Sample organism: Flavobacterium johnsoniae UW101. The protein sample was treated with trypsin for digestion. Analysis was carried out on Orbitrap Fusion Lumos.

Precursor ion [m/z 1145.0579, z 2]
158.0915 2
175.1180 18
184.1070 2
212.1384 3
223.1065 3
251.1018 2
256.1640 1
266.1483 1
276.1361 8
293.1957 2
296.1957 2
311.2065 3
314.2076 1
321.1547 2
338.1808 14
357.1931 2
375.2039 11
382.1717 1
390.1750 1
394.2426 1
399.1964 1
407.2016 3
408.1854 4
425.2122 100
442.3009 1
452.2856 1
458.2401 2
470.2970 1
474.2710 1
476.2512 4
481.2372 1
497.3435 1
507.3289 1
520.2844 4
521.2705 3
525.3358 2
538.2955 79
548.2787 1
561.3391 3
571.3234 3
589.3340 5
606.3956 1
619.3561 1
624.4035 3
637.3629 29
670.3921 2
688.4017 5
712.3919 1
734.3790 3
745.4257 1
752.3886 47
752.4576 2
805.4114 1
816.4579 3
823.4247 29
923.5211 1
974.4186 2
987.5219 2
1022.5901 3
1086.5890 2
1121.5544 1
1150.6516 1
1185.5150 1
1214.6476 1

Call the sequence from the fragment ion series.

Taking the precursor at m/z 1145.0579 with its charge of 2+, we get a neutral mass of 2288.101 Da.

y ladder, read from the C-terminal end, beginning with water plus a proton (19.018):
y1 175.1180: +156.1002 = R
y2 338.1808: +163.0628 = Y
y3 425.2122: +87.0314 = S
y4 538.2955: +113.0833 = L/I
y5 637.3629: +99.0674 = V
y6 752.3886: +115.0257 = D
y7 823.4247: +71.0361 = A
y8 974.4186: +150.9939 = C(+47.98)
MH+ - last y ion: 1314.69 = a gap of unknown composition

Reading the b ions from the N-terminus, with a proton (1.007) as the start:
b2 276.1361: +275.1288 = a gap that may be F + Q, or K + M(+15.99) (this step gives no order)
b3 375.2039: +99.0678 = V
b4 476.2512: +101.0473 = T
b5 589.3340: +113.0828 = L/I
b6 688.4017: +99.0677 = V
b7 745.4257: +57.0240 = G
b8 816.4579: +71.0322 = A
b10 987.5219: +171.0640 = a gap that may be G + N (this step gives no order)
b11 1086.5890: +99.0671 = V
b? 1214.6476: +128.0586 = a gap that may be Q, or A + G (this step gives no order)

Joining the ladders at b 1214.6476 and y 974.4186: 101.05 = T

That gives {275.1288}VTLVGA{171.0640}V{128.0586}TC[+47.9847]ADVLSYR; these steps do not settle the rest. Read L as L or I.

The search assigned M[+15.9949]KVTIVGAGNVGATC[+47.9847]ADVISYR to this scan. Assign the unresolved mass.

275.1288 = M[+15.9949]K (calculated 275.130)
171.0640 = GN (calculated 171.064)
128.0586 = GA (calculated 128.059)
The peptide's calculated mass is 2288.114 Da.

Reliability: 90%
What each peak is: 158.09 y_1-NH3, 175.12 y_1, 212.14 b_2-CH4SO, 223.11 int SY-CO, 251.10 int SY, 276.14 b_2, 296.20 int VTI-H2O, 311.21 b_3-CH4SO, 314.21 int VTI, 321.15 y_2-NH3, 338.18 y_2, 357.19 b_3-H2O, 375.20 b_3, 407.20 y_3-H2O, 408.19 y_3-NH3, 425.21 y_3, 442.30 int KVTI, 458.24 b_4-H2O, 476.25 b_4, 520.28 y_4-H2O, 521.27 y_4-NH3, 525.34 b_5-CH4SO, 538.30 y_4, 561.34 a_5, 571.32 b_5-H2O, 589.33 b_5, 619.36 y_5-H2O, 624.40 b_6-CH4SO, 637.36 y_5, 670.39 b_6-H2O, 688.40 b_6, 734.38 y_6-H2O, 745.43 b_7, 752.39 y_6, 752.46 b_8-CH4SO, 805.41 y_7-H2O, 816.46 b_8, 823.42 y_7, 923.52 b_10-CH4SO, 974.42 y_8, 987.52 b_10, 1022.59 b_11-CH4SO, 1086.59 b_11, 1150.65 b_13-CH4SO, 1185.52 y_11-H2O, 1214.65 b_13